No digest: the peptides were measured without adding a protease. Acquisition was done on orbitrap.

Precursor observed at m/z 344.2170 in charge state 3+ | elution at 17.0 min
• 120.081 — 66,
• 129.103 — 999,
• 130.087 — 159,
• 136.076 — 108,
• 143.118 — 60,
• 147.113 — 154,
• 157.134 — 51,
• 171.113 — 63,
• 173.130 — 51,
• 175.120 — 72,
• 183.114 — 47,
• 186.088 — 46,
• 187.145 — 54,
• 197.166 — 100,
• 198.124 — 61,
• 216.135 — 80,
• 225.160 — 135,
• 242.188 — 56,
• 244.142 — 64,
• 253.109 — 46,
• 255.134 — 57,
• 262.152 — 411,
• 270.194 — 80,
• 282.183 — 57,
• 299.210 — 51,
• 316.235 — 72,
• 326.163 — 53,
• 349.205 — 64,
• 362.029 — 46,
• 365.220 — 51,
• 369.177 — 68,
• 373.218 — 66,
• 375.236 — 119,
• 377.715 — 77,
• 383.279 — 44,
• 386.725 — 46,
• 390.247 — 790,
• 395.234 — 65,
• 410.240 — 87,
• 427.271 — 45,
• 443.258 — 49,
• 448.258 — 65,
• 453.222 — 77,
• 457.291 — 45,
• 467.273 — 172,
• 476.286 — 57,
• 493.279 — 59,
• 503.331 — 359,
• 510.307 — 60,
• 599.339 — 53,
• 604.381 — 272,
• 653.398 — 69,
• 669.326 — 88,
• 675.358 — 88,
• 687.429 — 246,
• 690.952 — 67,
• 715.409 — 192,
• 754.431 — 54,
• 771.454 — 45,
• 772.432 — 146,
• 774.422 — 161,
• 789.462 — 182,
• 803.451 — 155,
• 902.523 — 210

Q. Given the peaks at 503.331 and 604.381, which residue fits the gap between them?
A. With a residue mass of 101.048, threonine (T) matches the gap of 101.050.

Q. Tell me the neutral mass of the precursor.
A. By the relation M = (m/z − 1.00728) × 3, M is 1029.629 Da.

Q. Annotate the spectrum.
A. y1 +K (147.113) | y3 +SR (390.247) | y4 +I (503.331) | y5 +T (604.381) | y7 +GQ (789.462) | y7^2+ (395.234) | b2 +KL (242.188) | b3 +G (299.210) | b4 +Q (427.271) | y1-18 (129.103) | y1-17 (130.087) | y3-17 (373.218) | y6-17 (715.409) | y7-18 (771.454) | y7-17 (772.432) | y7-17^2+ (386.725) | y8-17^2+ (443.258) | b2-17 (225.160) | b3-17 (282.183) | b4-17 (410.240) | b5-18 (510.307)

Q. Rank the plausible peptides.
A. KLGQTISRK (prob. 0.99)

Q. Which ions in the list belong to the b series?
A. b2, b3 and b4.